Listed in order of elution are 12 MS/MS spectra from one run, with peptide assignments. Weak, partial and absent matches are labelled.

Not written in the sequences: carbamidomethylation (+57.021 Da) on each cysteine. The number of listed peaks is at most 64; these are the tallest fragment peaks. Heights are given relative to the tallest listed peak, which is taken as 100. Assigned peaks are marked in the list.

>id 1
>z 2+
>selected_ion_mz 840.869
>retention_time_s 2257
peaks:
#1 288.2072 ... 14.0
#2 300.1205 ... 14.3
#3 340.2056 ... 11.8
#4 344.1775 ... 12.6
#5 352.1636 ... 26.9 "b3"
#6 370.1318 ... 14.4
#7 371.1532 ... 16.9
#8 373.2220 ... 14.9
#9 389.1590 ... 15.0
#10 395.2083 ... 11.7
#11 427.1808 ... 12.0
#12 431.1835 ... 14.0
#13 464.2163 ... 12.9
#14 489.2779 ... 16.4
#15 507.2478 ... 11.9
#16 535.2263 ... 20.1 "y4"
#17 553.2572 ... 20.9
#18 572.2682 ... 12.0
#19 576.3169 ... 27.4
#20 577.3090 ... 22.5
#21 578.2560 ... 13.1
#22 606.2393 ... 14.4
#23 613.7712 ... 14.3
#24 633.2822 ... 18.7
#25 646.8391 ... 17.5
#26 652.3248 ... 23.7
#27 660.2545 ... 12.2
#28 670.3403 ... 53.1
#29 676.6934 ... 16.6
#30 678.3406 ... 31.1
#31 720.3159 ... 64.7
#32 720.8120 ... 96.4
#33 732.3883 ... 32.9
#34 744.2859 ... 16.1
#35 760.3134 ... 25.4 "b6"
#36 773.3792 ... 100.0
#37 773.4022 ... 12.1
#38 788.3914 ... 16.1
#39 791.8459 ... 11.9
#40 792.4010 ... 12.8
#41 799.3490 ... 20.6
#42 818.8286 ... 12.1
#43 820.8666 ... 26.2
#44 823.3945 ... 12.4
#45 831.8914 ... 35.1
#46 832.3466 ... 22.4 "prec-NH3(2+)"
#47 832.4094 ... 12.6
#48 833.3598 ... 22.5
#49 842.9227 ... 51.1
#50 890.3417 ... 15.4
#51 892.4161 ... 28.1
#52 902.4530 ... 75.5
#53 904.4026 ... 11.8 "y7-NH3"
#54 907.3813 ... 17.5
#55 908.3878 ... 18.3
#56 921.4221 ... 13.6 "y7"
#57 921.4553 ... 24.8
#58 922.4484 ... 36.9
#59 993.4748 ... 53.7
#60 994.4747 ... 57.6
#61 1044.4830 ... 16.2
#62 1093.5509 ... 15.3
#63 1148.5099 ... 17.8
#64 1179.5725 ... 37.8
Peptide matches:
  HVDCFTCIICNNK [25%]

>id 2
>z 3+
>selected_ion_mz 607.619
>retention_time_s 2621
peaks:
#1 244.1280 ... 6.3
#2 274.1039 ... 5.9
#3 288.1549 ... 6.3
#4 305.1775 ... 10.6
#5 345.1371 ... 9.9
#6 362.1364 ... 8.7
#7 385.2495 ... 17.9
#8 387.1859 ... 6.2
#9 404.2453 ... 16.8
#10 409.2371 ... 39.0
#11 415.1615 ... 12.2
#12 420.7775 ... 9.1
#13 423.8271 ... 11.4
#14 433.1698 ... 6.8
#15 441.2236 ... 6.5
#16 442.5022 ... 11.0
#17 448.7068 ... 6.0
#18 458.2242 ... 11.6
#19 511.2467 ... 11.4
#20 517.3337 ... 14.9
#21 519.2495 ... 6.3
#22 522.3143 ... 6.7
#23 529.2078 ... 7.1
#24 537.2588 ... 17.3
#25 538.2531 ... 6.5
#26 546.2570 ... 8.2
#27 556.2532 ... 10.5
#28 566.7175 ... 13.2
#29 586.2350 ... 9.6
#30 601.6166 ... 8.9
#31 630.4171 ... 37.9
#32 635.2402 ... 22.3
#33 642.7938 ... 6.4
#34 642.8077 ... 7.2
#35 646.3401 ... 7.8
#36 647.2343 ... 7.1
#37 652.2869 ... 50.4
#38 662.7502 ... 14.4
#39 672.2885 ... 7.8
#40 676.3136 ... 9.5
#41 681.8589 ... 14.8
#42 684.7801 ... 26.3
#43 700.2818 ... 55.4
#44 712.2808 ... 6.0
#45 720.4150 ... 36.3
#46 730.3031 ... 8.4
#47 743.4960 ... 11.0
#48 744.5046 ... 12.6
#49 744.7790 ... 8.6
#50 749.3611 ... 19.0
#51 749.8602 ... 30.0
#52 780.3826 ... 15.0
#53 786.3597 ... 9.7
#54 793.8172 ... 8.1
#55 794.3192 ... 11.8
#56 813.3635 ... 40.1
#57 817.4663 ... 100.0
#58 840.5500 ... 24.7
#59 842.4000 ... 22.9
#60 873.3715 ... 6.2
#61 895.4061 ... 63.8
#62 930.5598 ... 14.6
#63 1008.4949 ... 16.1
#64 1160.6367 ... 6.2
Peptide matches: no reliable match

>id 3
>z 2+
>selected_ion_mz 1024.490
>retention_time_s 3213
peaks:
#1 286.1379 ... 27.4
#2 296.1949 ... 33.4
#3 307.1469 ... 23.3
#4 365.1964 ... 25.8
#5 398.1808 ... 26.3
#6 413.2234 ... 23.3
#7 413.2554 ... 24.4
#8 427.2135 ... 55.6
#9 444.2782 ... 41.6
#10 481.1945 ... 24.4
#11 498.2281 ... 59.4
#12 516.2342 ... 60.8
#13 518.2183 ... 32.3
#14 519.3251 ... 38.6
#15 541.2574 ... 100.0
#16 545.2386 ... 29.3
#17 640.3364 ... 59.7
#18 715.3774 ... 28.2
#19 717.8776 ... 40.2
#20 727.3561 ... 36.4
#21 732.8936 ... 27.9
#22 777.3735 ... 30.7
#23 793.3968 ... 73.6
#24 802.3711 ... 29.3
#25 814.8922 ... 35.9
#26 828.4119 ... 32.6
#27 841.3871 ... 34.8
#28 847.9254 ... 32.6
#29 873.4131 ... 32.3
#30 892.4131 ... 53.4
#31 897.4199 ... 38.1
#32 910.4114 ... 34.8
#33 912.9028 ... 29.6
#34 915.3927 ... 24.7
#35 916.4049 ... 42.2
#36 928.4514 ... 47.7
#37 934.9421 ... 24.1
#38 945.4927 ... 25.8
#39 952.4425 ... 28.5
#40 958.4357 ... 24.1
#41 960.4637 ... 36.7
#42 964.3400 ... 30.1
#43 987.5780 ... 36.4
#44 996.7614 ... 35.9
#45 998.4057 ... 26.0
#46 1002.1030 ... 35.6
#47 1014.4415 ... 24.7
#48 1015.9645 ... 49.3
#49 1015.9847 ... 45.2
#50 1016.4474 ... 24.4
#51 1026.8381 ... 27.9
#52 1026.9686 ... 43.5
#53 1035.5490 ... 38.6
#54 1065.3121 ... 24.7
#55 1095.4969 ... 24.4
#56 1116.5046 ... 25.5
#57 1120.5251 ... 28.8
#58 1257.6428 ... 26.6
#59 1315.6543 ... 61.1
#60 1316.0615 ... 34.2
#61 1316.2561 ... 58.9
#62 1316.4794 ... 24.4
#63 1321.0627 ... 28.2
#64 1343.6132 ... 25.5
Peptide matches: unidentified

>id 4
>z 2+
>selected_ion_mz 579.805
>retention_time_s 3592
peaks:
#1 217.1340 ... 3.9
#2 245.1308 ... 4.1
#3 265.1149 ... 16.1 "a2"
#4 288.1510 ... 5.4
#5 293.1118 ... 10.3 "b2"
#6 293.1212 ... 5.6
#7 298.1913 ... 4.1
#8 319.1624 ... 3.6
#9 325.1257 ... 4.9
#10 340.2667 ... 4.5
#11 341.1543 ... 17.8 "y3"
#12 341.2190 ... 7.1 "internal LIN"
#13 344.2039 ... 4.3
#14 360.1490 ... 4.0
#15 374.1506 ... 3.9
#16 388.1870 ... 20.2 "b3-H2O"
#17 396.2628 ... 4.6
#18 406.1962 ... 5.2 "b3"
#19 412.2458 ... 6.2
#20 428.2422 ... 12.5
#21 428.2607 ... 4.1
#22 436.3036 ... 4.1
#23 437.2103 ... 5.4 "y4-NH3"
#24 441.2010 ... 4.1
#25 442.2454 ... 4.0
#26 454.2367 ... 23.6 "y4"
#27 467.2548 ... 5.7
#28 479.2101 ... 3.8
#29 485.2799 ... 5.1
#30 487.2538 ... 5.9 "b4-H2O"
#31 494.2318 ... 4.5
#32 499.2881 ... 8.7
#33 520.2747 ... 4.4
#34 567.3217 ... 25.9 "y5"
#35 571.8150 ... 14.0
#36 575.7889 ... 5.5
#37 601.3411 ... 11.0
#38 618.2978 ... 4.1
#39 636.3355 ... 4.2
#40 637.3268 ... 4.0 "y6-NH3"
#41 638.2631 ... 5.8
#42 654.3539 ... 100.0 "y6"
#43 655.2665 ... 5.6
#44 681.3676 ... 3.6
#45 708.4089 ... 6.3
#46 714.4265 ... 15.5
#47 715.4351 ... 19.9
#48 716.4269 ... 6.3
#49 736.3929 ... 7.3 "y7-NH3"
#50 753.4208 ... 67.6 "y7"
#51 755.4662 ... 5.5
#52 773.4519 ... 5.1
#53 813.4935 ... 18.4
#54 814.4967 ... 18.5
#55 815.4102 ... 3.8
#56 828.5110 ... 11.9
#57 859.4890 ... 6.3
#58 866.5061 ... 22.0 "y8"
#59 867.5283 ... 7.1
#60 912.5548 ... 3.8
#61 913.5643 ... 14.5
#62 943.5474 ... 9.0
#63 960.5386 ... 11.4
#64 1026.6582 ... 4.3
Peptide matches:
  EYLVSLINAH [99%]
Elemental formula: C53H83N13O16
Calculated monoisotopic mass: 1157.6081 Da
Protein match: E3 ubiquitin-protein ligase RNF31 (RNF31, Q96EP0)

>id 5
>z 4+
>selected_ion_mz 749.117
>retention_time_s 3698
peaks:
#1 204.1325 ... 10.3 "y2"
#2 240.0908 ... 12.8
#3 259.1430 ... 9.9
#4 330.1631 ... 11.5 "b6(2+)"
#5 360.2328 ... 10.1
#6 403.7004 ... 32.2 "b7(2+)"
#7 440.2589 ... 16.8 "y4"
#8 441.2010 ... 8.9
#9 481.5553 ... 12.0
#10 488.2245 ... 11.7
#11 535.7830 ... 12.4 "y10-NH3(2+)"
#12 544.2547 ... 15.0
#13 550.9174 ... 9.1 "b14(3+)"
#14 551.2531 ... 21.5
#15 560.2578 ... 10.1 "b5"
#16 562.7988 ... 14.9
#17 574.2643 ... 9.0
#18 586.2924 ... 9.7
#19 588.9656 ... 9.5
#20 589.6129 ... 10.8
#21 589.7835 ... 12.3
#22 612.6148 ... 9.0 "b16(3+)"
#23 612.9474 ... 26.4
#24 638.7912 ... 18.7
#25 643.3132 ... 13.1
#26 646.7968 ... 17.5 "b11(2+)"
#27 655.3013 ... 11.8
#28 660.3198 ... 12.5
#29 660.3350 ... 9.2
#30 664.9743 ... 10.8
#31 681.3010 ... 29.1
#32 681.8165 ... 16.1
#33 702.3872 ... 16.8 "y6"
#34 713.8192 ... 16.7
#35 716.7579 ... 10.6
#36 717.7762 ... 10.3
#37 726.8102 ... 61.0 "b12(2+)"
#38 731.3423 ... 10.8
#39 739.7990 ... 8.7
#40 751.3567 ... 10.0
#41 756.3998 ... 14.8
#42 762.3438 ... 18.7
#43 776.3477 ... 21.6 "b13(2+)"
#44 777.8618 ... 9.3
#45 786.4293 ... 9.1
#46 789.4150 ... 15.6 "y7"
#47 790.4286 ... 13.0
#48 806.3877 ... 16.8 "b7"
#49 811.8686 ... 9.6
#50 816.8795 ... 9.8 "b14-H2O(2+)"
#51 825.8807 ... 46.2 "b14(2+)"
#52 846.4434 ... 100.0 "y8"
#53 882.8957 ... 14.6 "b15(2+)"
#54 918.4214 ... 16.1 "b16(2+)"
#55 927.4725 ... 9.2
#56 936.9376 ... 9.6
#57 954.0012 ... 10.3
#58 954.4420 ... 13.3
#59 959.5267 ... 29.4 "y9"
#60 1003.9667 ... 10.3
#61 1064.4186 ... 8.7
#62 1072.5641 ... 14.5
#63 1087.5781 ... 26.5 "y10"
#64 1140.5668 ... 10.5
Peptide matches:
  HIGDHVFIEEDCVVNAAQIGSYVHVGK [99%]
Elemental formula: C132H201N37O41S
Calculated monoisotopic mass: 2992.4501 Da
Protein match: Dynactin subunit 5 (DCTN5, Q9BTE1)

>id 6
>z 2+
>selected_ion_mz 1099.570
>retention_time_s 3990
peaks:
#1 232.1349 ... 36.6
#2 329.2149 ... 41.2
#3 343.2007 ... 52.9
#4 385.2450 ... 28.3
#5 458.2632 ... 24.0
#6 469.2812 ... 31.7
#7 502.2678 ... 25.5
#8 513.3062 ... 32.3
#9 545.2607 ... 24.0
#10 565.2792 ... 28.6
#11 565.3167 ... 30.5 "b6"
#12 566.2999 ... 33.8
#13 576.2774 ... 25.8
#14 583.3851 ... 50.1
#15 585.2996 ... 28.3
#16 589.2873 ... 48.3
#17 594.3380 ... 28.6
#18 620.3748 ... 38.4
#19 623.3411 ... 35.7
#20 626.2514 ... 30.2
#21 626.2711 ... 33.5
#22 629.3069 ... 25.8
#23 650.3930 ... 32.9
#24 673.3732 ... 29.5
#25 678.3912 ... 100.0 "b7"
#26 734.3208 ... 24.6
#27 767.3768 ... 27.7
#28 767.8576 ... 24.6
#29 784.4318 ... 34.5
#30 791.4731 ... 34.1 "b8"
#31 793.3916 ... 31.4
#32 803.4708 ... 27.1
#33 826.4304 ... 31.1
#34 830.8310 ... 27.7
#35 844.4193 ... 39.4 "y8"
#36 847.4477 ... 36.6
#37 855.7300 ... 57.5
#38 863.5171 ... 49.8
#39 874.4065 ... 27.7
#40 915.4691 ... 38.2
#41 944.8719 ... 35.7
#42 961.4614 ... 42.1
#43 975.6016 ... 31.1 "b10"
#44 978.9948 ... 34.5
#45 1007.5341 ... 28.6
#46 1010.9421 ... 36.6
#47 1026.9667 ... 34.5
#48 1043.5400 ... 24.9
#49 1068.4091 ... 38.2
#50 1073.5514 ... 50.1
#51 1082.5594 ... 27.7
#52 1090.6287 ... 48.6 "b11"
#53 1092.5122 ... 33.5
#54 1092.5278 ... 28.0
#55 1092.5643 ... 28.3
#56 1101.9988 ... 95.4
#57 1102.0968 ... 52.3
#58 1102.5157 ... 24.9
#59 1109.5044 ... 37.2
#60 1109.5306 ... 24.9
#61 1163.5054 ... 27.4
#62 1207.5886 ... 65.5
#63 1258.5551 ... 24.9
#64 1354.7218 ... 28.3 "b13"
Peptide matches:
  SVALGHLLAIDYTGCGINPAR [35%]

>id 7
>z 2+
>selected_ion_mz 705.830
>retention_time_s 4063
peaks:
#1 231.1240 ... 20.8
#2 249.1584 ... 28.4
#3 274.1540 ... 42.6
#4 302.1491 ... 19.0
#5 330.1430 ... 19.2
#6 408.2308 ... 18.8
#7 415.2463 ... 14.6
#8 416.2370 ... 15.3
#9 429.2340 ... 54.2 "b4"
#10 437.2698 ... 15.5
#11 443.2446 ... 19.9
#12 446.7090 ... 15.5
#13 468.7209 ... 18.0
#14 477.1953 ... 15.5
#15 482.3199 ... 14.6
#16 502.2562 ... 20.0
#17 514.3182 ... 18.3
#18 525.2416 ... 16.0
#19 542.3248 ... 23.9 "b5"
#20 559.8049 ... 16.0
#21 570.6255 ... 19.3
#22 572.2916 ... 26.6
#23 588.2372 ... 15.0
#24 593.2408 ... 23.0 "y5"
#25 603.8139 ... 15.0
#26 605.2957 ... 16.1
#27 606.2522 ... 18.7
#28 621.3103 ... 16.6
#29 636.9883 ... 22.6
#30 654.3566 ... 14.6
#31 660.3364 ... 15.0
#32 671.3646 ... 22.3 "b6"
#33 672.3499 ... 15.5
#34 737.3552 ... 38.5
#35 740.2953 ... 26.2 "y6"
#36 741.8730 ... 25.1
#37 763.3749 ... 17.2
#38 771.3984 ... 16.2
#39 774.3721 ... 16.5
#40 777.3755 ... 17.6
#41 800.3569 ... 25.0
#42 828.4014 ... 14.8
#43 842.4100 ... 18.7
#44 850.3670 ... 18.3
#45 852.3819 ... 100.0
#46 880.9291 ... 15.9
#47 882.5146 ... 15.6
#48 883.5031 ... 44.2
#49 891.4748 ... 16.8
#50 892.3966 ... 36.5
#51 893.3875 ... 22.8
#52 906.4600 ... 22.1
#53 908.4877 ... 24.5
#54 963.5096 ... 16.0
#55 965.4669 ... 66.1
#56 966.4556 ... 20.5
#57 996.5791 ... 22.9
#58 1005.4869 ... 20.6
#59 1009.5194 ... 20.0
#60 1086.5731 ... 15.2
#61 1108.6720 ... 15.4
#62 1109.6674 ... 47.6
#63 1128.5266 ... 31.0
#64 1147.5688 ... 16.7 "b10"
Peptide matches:
  VDTILEFSQNMN [70%]

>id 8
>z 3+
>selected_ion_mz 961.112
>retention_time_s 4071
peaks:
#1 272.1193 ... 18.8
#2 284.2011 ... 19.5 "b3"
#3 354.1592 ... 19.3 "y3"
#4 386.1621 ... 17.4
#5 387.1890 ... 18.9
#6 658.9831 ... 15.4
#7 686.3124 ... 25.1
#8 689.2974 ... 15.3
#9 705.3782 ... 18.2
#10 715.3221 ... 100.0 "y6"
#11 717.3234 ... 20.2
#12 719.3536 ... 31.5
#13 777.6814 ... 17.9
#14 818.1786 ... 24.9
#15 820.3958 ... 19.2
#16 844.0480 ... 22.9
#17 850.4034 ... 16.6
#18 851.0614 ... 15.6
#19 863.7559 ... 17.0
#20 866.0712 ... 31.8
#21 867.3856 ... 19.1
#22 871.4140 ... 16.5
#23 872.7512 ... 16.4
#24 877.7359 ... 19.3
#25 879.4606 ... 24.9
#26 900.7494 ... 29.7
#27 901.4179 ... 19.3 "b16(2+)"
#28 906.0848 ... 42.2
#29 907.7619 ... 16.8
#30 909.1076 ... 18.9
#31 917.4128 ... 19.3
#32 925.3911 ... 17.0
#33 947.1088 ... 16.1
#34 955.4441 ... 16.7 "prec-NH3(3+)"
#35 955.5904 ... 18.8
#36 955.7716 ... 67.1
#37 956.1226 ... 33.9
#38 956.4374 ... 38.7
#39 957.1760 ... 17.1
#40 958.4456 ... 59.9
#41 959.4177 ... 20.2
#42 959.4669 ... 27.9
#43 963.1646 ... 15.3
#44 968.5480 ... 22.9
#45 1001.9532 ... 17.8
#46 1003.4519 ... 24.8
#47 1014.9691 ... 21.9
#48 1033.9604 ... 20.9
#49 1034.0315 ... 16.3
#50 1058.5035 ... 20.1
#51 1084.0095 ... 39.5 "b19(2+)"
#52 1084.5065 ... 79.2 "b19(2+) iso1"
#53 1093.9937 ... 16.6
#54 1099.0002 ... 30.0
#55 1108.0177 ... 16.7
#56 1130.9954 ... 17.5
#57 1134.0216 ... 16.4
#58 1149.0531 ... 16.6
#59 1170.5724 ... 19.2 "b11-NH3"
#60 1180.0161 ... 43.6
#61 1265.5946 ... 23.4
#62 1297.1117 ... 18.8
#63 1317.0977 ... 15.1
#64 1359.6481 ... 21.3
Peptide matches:
  LGLNQCMSGIINHEAYHEVPYTTSF [30%]

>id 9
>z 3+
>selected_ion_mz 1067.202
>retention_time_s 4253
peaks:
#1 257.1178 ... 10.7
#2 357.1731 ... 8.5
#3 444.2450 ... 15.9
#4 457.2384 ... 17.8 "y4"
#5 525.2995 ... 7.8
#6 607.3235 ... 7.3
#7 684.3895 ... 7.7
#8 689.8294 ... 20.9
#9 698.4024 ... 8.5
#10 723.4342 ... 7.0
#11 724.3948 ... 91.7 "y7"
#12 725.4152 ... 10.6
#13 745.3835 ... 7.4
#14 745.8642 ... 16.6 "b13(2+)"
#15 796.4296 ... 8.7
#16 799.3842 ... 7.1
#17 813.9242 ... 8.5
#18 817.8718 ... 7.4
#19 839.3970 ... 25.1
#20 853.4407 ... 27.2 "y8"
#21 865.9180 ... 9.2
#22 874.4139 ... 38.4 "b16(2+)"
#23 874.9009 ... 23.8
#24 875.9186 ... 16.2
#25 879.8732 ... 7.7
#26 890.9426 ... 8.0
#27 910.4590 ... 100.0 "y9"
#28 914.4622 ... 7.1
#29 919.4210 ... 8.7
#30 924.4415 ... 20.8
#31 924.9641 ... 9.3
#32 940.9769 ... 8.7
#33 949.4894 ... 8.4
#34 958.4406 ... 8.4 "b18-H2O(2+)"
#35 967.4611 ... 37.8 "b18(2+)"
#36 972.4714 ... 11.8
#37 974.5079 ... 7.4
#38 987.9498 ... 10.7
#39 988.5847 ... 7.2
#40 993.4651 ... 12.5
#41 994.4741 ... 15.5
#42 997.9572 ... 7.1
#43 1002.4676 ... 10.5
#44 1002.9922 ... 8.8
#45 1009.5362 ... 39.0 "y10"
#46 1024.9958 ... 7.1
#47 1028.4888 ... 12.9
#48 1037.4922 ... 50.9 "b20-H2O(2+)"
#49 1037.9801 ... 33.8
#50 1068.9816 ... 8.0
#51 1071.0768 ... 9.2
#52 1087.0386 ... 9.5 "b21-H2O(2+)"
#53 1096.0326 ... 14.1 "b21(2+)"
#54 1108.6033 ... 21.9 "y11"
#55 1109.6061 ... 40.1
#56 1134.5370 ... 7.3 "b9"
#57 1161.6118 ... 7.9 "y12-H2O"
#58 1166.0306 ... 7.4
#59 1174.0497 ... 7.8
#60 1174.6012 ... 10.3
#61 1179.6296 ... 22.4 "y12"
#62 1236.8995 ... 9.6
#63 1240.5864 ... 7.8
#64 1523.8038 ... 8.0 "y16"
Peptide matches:
  ILTVEDHYYEGGIGEAVSSAVVGEPGITVTH [90%]
Elemental formula: C142H219N35O49
Calculated monoisotopic mass: 3198.5721 Da
Protein match: Transketolase (TKT, P29401)

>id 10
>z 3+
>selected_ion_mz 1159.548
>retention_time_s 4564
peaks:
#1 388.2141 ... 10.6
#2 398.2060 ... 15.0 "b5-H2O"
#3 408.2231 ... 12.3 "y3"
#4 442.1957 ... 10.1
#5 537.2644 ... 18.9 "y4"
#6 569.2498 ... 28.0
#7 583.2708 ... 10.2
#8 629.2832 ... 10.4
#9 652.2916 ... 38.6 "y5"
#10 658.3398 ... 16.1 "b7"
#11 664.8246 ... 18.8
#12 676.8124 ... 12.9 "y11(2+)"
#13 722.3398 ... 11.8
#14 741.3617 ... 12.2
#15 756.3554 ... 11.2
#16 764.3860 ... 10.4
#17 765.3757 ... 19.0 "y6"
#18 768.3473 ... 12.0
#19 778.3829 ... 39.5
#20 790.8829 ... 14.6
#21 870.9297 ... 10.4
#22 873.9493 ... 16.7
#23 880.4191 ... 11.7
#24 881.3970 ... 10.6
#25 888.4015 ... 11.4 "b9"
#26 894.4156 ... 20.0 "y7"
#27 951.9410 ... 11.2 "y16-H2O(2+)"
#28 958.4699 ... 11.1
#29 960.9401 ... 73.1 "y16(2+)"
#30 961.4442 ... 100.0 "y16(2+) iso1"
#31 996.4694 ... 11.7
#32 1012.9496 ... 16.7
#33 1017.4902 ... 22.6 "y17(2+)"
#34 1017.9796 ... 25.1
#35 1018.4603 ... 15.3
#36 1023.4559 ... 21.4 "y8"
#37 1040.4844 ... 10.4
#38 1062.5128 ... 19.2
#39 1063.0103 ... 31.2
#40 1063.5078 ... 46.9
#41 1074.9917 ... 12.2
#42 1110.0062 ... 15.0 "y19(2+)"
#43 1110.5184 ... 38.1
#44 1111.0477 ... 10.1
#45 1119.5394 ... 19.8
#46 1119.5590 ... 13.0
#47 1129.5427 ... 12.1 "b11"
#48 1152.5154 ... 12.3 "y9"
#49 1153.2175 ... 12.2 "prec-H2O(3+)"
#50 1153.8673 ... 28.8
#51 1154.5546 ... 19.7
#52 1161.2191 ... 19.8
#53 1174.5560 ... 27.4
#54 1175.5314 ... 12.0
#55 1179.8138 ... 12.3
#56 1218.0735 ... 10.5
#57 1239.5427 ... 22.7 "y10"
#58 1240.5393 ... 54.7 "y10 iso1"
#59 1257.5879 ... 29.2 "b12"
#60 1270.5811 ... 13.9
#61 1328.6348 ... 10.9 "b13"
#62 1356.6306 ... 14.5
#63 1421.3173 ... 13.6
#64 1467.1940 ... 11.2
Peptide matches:
  SAGTVELDDQIQANLPDEQVLSEEEIDENFK picked at isotope +1 [55%]
  SAGTVELDDQIQAN[Deamidated]LPDEQVLSEEEIDENFK [30%]
Protein match: Calpain-1 catalytic subunit (CAPN1, P07384)

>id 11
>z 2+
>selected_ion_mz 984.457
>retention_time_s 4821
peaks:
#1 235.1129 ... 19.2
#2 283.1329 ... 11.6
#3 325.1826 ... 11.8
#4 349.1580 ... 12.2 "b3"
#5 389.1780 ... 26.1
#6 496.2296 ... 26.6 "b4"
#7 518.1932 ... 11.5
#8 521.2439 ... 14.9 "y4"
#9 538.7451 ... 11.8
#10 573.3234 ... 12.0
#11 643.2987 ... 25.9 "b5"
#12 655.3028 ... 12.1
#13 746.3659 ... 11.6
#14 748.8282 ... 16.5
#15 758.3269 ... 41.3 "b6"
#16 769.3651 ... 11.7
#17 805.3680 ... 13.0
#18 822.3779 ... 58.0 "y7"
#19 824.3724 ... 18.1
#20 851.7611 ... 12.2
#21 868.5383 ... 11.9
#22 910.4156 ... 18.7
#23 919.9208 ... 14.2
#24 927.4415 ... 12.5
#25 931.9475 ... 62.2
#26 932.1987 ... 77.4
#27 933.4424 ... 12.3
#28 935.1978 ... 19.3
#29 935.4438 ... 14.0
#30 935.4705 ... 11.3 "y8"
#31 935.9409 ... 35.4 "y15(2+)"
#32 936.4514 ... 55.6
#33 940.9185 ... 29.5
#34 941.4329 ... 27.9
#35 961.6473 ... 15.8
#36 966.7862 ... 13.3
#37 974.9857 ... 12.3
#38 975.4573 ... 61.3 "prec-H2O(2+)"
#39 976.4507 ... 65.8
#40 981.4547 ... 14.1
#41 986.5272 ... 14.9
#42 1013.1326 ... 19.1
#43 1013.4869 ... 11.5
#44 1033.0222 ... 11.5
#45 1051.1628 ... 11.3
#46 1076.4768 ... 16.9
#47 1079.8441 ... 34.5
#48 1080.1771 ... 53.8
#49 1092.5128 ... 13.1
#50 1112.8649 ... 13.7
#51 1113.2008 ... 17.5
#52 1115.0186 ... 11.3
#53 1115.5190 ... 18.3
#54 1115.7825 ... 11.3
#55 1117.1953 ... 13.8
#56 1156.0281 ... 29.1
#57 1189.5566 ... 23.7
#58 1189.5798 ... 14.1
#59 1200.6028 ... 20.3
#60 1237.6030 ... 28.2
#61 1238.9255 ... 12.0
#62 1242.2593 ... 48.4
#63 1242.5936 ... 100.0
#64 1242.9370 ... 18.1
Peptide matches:
  PHNFFDQFLATEVCSR [99%]
Elemental formula: C88H126N24O26S
Calculated monoisotopic mass: 1966.8996 Da
Protein match: Gastric triacylglycerol lipase (LIPF, P07098)

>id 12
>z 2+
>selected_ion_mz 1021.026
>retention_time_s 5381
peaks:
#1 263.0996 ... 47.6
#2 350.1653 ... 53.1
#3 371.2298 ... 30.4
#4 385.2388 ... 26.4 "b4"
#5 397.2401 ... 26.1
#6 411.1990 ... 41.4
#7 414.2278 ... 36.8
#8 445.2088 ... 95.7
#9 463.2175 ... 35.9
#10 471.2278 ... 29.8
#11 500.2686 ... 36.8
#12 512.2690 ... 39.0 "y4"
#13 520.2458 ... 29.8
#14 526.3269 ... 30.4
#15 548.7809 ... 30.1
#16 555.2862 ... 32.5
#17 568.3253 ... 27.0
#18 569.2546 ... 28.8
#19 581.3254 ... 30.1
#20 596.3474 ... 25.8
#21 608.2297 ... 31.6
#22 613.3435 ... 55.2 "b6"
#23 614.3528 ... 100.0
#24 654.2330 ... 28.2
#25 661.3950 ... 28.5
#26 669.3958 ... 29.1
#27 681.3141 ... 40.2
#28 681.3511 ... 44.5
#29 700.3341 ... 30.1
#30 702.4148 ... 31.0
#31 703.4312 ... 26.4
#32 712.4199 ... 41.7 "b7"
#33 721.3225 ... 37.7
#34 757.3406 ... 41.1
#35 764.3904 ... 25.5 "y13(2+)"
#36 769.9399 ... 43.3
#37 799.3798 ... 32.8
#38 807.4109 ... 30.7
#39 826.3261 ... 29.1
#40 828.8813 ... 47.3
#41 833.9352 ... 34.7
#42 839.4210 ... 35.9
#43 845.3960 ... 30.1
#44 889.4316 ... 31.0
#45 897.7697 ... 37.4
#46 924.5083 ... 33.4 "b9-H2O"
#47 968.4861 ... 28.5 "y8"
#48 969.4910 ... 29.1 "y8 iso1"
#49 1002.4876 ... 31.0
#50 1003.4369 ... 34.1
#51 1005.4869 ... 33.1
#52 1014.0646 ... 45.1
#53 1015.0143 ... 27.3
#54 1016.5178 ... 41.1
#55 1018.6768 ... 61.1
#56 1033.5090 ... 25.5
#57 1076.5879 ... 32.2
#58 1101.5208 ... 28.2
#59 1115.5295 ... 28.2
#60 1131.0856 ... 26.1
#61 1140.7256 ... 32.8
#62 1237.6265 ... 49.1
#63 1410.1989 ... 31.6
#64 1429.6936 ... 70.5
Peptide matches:
  LTVAEVVETMEDLVTYTK [50%]
  DFSLILDDVAITELSFSR [10%]

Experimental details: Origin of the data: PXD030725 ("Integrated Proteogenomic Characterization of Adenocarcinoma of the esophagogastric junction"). The sample was obtained from Homo sapiens. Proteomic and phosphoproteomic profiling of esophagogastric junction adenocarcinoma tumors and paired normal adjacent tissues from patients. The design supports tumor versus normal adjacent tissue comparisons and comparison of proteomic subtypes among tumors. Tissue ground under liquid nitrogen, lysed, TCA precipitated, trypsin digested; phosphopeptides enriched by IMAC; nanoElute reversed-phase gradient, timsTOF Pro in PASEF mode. Experimental condition: material: esophagogastric junction tissue. The proteins underwent trypsin digestion.